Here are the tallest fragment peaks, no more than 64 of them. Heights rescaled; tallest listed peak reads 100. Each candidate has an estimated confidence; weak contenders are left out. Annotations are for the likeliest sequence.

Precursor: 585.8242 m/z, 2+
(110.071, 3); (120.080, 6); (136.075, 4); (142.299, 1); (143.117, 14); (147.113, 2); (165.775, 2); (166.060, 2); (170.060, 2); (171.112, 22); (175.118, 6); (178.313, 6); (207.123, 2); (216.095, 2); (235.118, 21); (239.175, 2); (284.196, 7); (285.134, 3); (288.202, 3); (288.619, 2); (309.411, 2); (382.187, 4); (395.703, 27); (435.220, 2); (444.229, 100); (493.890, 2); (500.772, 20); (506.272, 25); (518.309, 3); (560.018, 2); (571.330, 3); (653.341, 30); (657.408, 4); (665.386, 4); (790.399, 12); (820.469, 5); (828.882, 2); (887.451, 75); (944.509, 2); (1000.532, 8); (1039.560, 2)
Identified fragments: 444.229 [y7^2+], 887.451 [y7], 653.341 [y5], 395.703 [y6^2+], 506.272 [y4], 171.112 [b2], 235.118 [int. PH], 500.772 [y8^2+], 143.117 [a2], 790.399 [y6], 1000.532 [y8], 284.196 [b3], 175.118 [y1], 120.080 [F immonium], 382.187 [int. PHF], 136.075 [Y immonium], 285.134 [int. HF], 110.071 [H immonium], 518.309 [b5], 207.123 [int. PH-CO]
Candidate: AVLPHFPYAR
Confidence in the match: firm
Theoretical neutral mass: 1169.6346 Da; Error: -0.6 ppm; Bond coverage: 6 of 9; Observed mass: 1169.634 Da; Cleavage: one end was not made by the enzyme

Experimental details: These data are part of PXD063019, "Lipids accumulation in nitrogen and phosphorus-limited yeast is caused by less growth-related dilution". Species in the dataset: Yarrowia lipolytica and Rhodotorula toruloides. The peptides come from proteins digested with trypsin. Fragmentation | HCD.